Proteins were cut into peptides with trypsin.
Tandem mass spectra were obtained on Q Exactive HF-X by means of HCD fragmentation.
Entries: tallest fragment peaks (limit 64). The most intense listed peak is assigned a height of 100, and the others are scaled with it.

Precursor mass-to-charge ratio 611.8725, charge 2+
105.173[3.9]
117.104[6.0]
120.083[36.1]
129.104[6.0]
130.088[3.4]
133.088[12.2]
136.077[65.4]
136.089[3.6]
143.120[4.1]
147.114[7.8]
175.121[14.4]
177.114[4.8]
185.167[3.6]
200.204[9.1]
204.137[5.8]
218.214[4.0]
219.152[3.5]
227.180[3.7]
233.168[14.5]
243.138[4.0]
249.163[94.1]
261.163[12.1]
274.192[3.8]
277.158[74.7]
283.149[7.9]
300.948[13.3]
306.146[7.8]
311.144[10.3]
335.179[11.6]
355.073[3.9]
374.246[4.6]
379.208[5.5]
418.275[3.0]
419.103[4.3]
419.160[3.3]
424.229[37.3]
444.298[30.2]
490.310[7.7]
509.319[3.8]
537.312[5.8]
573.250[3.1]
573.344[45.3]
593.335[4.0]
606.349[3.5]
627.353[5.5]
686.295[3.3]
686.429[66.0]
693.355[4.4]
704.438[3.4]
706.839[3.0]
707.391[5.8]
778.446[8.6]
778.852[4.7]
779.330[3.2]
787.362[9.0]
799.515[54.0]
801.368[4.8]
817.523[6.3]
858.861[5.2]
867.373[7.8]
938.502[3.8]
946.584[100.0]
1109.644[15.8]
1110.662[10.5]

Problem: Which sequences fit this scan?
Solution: IYFLIEGLVR
Assignment confidence: almost certain, 99%

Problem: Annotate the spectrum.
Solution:
* 175.121 = y1
* 274.192 = y2
* 444.298 = y4
* 573.344 = y5
* 686.429 = y6
* 799.515 = y7
* 946.584 = y8
* 1109.644 = y9
* 277.158 = b2
* 424.229 = b3
* 537.312 = b4
* 249.163 = a2
* 509.319 = a4
* 227.180 = internal-LI
* 233.168 = internal-FL-CO
* 243.138 = internal-IE
* 261.163 = internal-FL
* 283.149 = internal-YF-CO
* 311.144 = internal-YF
* 374.246 = internal-FLI
* 120.083 = immonium F
* 136.077 = immonium Y

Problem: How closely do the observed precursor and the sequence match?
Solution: The calculated m/z equals 611.8633; accordingly, the error equals +15.0 ppm.

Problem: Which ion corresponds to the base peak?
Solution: The peak at m/z 946.584 is assigned to y8, which represents the last 8 residues (FLIEGLVR), charge 1+.

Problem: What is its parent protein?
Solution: Crp/Fnr family transcriptional regulator (RAK27_03300, A0AAW9JQV1, Carnobacterium maltaromaticum), residues 56 to 65.